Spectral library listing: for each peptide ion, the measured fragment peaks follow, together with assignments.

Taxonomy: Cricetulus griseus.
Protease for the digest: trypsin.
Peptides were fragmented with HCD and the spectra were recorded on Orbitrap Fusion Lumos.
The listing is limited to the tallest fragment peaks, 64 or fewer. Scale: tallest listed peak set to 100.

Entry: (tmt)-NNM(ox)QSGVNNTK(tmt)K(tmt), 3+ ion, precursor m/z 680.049
1989.789;5.7
1989.546;5.2
1665.903;9.9
1662.888;5.6
1659.886;5.7
1305.786;5.5 y8
1218.758;10.0 y7
1151.676;5.8
1062.665;10.5 y5
1026.517;5.6 b8-CH4SO
949.628;5.4
941.005;6.7
912.474;7.6 b7-CH4SO
910.512;51.0
909.008;41.5
908.508;5.5
900.996;14.6
900.495;7.5
885.489;5.1
884.477;5.1
873.490;11.5
872.990;5.7
834.582;6.1 y3
815.967;9.1
813.406;7.8 b6-CH4SO
758.944;6.1
756.384;5.3 b5-CH4SO
733.534;8.2 y2
717.929;5.2
709.413;6.3
675.374;5.2
669.351;5.9 b4-CH4SO
658.716;100.0 prec-CH4SO 3+
657.381;5.4
653.900;8.6
653.041;21.9
647.365;4.9
637.386;5.9
635.372;16.5
635.038;7.5
630.365;18.2
609.884;5.9 y7 2+
558.320;5.6
541.294;7.8 b3-CH4SO
532.340;6.0
523.833;7.2
510.325;5.4
474.815;8.6 y4 2+
458.256;17.7 b2
430.261;22.8 a2
430.211;10.5
417.794;4.7 y3 2+
376.276;21.2 y1
367.272;5.8 y2 2+
344.213;16.2 b1
339.202;7.5
331.144;7.4
316.218;12.8 a1
248.181;14.7
230.170;79.1 cleaved tag
188.160;7.4
178.265;24.0
178.258;38.7
173.149;7.0
P(correct): 99%